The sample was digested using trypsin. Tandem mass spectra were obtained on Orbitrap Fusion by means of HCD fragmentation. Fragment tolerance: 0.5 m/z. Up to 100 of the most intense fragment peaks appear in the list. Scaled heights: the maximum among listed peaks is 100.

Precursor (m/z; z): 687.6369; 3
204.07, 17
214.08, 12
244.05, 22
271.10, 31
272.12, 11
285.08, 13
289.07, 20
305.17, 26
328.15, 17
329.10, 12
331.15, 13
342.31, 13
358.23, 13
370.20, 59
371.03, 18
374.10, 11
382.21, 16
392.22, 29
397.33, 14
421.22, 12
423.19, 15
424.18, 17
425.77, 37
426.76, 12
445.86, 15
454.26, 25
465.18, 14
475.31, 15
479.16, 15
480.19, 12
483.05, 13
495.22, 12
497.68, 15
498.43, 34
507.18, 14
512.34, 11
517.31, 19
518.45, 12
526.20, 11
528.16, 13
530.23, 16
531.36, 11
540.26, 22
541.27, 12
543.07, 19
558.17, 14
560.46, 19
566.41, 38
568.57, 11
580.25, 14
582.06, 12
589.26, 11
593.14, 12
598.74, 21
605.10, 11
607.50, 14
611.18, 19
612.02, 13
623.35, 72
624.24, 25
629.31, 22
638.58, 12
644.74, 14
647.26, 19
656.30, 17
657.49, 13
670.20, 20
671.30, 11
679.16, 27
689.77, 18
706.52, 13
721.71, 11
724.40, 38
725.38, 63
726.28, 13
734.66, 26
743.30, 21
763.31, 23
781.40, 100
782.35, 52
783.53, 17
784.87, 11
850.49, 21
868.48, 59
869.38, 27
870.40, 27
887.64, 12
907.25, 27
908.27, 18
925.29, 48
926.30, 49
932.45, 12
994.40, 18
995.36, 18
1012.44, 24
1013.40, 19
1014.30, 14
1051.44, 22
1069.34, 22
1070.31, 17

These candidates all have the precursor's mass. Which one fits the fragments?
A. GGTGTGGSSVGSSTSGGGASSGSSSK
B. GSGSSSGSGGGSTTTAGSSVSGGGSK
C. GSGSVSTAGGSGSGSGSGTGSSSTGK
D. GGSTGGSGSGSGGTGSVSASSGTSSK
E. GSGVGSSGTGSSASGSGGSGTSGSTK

Selected: C, GSGSVSTAGGSGSGSGSGTGSSSTGK. b and y ions matched to peaks: 3 for A, 7 for B, 19 for C, 5 for D and 10 for E.

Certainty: 99%
Peaks accounted for: [(204.07, "y2 +GK"), (305.17, "y3 +T"), (392.22, "y4 +S"), (566.41, "y6 +SS"), (623.35, "y7 +G"), (724.40, "y8 +T"), (781.40, "y9 +G"), (868.48, "y10 +S"), (925.29, "y11 +G"), (1012.44, "y12 +S"), (607.50, "y15 2+ +GSG"), (289.07, "b4"), (475.31, "b6 +VS"), (647.26, "b8 +TA"), (271.10, "b4-H2O"), (370.20, "b5-H2O"), (629.31, "b8-H2O"), (743.30, "y19 2+ or b10-H2O"), (371.03, "b5-H2O M+1"), (624.24, "y7 M+1"), (782.35, "y9 M+1"), (869.38, "y10 M+1"), (1013.40, "y12 M+1")]